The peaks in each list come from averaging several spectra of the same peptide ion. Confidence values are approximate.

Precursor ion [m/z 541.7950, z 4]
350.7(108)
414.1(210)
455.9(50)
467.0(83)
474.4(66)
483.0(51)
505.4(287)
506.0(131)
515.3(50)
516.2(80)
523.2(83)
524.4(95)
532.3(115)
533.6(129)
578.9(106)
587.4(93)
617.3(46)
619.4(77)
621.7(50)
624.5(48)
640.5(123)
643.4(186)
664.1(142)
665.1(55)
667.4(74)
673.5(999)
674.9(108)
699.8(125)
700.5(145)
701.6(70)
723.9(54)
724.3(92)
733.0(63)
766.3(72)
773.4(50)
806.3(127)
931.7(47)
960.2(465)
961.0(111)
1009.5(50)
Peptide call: HHAQLLPLVFELM[Oxidation]STQGVK
Chance of being right: 99%
Not ruled out: none found
Modifications: oxidation on M13 | Share of listed intensity explained: 59% | Taxon: Schizosaccharomyces pombe | Residues the ladder does not order: H1-Q4, P7-L8, V9-E11, T15-Q16
Matched peaks:
350.7(108) <b6++>
414.1(210) <?>
455.9(50) <b8++>
467.0(83) <?>
474.4(66) <b4>
483.0(51) <?>
505.4(287) <?>
506.0(131) <?>
515.3(50) <y5-NH3>
516.2(80) <b13+++>
523.2(83) <?>
524.4(95) <?>
532.3(115) <y5>
533.6(129) <?>
578.9(106) <?>
587.4(93) <b5>
617.3(46) <?>
619.4(77) <y6>
621.7(50) <?>
624.5(48) <?>
640.5(123) <b17+++>
643.4(186) <b11++>
664.1(142) <?>
665.1(55) <?>
667.4(74) <?>
673.5(999) <b18+++>
674.9(108) <?>
699.8(125) <b12++>
700.5(145) <b6>
701.6(70) <b6 iso1>
723.9(54) <y13-H2O++>
724.3(92) <?>
733.0(63) <y13++>
766.3(72) <y7>
773.4(50) <b13++>
806.3(127) <?>
931.7(47) <b16++>
960.2(465) <b17++>
961.0(111) <?>
1009.5(50) <?>

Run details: The sample was taken from Schizosaccharomyces pombe. Fragment ions were generated by CID. Expect fragment mass errors of up to 0.5 m/z.